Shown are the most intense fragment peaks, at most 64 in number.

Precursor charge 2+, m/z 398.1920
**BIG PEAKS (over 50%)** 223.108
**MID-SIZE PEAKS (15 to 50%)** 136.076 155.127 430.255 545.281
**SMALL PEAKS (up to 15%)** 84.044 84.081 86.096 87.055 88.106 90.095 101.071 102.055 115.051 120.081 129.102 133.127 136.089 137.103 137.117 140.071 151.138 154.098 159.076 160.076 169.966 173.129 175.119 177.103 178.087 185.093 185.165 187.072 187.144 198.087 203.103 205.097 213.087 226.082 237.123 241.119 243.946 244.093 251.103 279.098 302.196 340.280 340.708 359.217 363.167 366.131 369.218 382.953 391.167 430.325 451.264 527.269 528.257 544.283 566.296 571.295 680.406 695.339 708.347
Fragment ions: 120.081 is imm. F, 136.076 is imm. Y, 137.117 is y1-H2O, 155.127 is y1, 159.076 is int(DA-CO), 177.103 is int(GF-CO), 187.072 is int(DA), 205.097 is int(GF), 223.108 is a2, 244.093 is int(DAG), 251.103 is b2, 279.098 is int(YD), 302.196 is y2, 359.217 is y3, 366.131 is b3, 430.255 is y4, 527.269 is y5-H2O, 528.257 is y5-NH3, 545.281 is y5, 708.347 is y6
Top candidate: SYDAGFK(+8)
Confidence: almost certain, 99%
Mods: a heavy SILAC label on K7 | Elemental formula: C30[13C]6H50N6[15N]2O12 | Error: +0.5 ppm | Bonds covered: 6 of 6 | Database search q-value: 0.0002 | Protein match: Pogo transposable element with KRAB domain (POGK, Q9P215) | Location: 199-205 | Precursor neutral mass: 794.369 Da | Order not shown by the fragments: none

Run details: Biological source: Homo sapiens. SILAC HAP1 lysates (RIPA, 500 mM NaCl, sonication) pooled 1:1:1, acetone precipitated, trypsin digested; diGly antibody or TiO2 enrichment, SCX fractionation, StageTips; nanoLC C18 55 cm, DDA top15 HCD on Orbitrap. Conditions of this sample: strain: HAP1; material: cells; dose: 5 µM; time: 4 hours; extract: diGly (ubiquitin remnant) peptide enrichment. The digestion used trypsin. The instrument in this experiment was Q Exactive Plus; ions were fragmented by HCD.